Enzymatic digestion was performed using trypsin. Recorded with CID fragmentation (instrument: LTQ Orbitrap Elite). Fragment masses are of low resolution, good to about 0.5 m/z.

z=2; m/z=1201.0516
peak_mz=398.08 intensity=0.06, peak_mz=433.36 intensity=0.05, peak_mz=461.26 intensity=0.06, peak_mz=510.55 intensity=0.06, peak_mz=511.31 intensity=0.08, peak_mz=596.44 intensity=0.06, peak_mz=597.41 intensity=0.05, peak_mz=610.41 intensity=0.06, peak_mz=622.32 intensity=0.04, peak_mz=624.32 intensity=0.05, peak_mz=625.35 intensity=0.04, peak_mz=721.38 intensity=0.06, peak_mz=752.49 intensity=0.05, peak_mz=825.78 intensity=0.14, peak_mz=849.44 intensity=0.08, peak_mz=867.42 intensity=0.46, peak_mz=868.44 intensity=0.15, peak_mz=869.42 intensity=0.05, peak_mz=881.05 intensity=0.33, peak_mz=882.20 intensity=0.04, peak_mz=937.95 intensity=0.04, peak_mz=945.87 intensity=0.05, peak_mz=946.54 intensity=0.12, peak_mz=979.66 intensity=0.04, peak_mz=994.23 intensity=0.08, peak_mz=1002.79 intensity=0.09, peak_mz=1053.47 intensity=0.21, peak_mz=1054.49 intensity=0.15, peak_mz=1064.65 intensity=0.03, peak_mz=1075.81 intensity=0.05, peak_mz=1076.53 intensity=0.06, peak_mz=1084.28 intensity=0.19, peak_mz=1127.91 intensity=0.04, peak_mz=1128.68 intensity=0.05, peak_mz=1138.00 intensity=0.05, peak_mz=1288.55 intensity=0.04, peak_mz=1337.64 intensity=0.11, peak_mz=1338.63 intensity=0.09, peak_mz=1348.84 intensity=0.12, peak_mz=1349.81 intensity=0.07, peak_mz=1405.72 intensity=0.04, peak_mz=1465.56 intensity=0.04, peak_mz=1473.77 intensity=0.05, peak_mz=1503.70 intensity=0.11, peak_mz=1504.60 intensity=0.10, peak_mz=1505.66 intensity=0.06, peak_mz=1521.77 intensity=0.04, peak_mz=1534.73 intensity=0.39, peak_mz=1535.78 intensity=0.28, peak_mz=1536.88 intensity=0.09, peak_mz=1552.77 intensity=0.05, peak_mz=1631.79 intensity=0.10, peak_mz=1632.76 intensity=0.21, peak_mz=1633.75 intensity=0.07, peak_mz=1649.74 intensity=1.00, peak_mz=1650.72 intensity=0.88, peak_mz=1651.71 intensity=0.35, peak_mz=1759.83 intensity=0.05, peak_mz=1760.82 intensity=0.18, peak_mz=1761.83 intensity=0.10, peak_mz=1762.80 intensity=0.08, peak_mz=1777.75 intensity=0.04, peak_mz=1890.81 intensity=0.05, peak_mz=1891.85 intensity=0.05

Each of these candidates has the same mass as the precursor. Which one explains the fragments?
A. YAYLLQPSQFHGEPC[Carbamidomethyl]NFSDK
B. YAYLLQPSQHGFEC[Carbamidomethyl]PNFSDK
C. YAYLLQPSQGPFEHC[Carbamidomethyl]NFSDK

Answer: A (YAYLLQPSQFHGEPC[Carbamidomethyl]NFSDK).

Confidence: almost certain, 99%
Peak annotations:
1649.74  y14+
1650.72  y14+ 13C
867.42  y7+
1534.73  b13+
1535.78  b13+ 13C
1632.76  y14-NH3+
1053.47  y9+
1084.28  y18++
1760.82  y15-NH3+
868.44  y7+ 13C
1054.49  y9+ 13C
825.78  y14++
1348.84  b11+
1337.64  y11+
1761.83  y15-NH3+ 13C
1631.79  b14+
1338.63  y11+ 13C
1002.79  y17++
849.44  b7+ or y7-H2O+
511.31  b4+
1633.75  y14-NH3+ 13C
1349.81  b11+ 13C
610.41  y5+
398.08  b3+
596.44  a5+
752.49  b6+
1552.77  y13+
1759.83  y15-H2O+
1890.81  y16+
945.87  y16++
624.32  b5+
1891.85  y16+ 13C
1405.72  b12+
1465.56  y12+
1777.75  y15+
1064.65  b9+